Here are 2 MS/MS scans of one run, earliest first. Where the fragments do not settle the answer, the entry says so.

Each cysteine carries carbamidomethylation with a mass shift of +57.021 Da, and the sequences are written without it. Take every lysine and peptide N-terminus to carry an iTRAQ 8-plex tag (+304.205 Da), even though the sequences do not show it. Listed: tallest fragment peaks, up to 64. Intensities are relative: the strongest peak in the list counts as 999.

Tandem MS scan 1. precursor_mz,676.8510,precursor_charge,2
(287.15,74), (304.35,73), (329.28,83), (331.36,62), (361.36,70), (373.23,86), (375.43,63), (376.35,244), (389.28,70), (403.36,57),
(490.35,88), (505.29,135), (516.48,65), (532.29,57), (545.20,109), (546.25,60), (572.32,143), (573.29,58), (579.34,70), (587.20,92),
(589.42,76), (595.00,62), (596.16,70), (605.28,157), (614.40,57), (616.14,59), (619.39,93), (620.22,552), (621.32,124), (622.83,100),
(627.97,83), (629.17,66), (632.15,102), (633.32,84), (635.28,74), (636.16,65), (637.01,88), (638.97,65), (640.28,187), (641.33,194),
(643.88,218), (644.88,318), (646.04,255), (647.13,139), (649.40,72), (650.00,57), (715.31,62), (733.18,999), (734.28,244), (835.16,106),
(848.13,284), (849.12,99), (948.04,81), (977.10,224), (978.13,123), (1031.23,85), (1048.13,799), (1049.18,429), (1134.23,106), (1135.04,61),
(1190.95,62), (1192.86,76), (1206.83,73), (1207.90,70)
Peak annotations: 605.28 y5, 848.13 y8 +EGG, 977.10 y9 +E, 376.35 b1 +A, 505.29 b2 +E, 587.20 y5-H2O, 616.14 b3-H2O, 849.12 y8 isotope, 978.13 y9 isotope
Peptide call: AEEGGLSTER
Estimated confidence: 45%
Measured neutral mass: 1351.687 Da

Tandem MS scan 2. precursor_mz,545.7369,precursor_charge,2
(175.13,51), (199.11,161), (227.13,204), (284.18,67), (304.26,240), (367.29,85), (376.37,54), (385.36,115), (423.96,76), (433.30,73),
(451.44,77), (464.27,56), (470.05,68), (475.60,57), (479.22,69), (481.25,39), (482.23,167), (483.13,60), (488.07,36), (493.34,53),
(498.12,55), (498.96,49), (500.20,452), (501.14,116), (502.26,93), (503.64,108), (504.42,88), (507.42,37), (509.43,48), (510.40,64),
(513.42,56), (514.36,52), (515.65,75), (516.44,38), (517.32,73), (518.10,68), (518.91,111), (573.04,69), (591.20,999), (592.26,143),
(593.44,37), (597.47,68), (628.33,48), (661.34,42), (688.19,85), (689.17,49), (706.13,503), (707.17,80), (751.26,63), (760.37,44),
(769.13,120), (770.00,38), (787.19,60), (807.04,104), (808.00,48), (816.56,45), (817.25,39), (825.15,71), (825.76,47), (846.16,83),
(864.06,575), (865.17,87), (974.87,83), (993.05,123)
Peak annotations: no ion series assigned
Peptide call: unidentified
Measured neutral mass: 1089.459 Da

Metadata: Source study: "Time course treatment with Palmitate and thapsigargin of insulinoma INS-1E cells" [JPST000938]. The specimen is from Rattus rattus. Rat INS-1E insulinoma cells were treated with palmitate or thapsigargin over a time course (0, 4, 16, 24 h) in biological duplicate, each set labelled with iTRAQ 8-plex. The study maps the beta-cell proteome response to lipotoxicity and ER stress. Sample conditions: material: INS-1E insulinoma cells; strain: INS-1E. Cleavage enzyme: trypsin. Instrument: LTQ Orbitrap Velos; fragmentation: CID. MS2 resolution: low (0.5 m/z tolerance).